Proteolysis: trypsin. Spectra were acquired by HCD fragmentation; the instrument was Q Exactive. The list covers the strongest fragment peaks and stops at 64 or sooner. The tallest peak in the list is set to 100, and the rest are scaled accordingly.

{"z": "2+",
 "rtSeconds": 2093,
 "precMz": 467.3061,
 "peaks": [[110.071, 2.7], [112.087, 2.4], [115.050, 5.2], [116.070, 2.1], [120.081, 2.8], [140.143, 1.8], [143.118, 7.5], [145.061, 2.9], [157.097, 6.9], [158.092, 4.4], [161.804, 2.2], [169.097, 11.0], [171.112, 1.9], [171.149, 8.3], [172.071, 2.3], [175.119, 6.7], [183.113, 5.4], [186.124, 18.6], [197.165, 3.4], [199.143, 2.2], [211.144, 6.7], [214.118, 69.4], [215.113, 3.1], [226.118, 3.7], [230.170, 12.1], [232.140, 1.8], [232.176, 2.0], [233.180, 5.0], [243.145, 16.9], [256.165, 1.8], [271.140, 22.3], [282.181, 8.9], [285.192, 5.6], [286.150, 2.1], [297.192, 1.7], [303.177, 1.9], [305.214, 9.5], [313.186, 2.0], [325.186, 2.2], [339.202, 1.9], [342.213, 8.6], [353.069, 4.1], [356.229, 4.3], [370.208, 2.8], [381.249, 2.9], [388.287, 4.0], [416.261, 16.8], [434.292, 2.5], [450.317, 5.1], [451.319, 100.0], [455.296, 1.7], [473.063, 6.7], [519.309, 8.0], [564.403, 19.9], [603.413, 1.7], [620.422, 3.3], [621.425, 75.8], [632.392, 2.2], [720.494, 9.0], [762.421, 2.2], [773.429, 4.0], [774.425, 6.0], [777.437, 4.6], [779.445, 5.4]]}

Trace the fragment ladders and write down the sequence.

Precursor m/z 467.3061 at 2+ works out to 932.598 Da neutral mass.

We read the y series from the C-terminus, starting from water plus a proton (19.018):
y1 451.319: +432.301 = K(+304.21)
y2 564.403: +113.084 = L/I
y3 621.425: +57.022 = G
y4 720.494: +99.069 = V
MH+ minus the last y ion: 213.11 = maybe G + R, or N + V; order not shown

The b series is read from the N-terminus and starts from a proton (1.007):
b? 115.050: +114.043 = perhaps N, or G + G
b? 214.118: +99.068 = V
b? 313.186: +99.068 = V
b? 370.208: +57.022 = G
Gap between the last b ion and the whole peptide (MH+, less water): 545.39 = maybe K(+304.21) + L/I; order not shown

The steps fix <gap 114.043>VVGLK(tmtpro), where a mass stands for residues that they leave open. L is written for L/I.

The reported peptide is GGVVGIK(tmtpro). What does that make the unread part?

114.043 Da is GG, whose residues add up to 114.043.
Peptide mass: 932.598 Da (calculated).

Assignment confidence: very likely
Labelled peaks: b2 (115.050), GI-CO internal (143.118), GV internal (157.097), GI internal (171.112), VV-CO internal (171.149), a3 (186.124), VV internal (199.143), b3 (214.118), GVV internal (256.165), a4 (285.192), cleaved tag (305.214), b4 (313.186), a5 (342.213), b5 (370.208), y1-NH3 (434.292), y1 (451.319), y2 (564.403), y3-H2O (603.413), y3 (621.425), y4 (720.494)